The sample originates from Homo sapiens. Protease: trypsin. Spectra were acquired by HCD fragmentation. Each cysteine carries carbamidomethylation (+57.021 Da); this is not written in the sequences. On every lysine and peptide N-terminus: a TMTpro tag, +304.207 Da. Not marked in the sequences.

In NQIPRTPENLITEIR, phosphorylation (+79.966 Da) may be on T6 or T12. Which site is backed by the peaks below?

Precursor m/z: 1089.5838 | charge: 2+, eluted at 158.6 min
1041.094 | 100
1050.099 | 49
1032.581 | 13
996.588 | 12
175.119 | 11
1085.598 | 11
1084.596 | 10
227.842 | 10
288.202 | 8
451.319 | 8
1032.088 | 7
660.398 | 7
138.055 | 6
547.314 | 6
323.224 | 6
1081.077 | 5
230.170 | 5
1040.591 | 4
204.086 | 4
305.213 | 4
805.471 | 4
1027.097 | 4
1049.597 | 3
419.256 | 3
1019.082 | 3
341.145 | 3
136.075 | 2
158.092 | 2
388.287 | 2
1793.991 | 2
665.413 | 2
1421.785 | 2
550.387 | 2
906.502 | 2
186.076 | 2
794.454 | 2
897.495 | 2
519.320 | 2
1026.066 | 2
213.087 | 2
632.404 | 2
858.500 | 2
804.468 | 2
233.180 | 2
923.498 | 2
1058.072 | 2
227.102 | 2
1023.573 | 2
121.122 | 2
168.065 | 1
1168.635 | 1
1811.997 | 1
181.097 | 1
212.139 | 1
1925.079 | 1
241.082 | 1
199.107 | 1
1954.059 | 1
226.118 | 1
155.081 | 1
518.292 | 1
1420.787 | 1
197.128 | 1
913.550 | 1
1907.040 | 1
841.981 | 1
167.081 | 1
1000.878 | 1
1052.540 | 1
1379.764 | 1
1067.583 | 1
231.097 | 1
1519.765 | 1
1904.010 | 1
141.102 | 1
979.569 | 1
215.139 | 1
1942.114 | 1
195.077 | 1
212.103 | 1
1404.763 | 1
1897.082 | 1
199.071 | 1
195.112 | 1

The answer is T6, corresponding to NQIPRT[+79.9663]PENLITEIR. On the basis of y(4) at 518.292, y(7) at 858.500 and y(9) at 1084.596, the site that fits is T6, not T12.

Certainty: 99%
Matched peaks: y(1) = 175.119, y(2) = 288.202, y(4) = 518.292, y(7) = 858.500, y(9) = 1084.596, b(1) = 419.256, b(2) = 547.314, b(3) = 660.398, b(5) = 913.550, y(1)-NH3 = 158.092, y(12)-H3PO4 = 1420.787, b(6)-H3PO4 = 996.588, a(2) = 519.320, a(3) = 632.404, parent-H3PO4(2+) = 1040.591, parent-NH3(2+) = 1081.077, internal PEN = 341.145, whole tag = 305.213, y(9) isotope = 1085.598, y(12)-H3PO4 isotope = 1421.785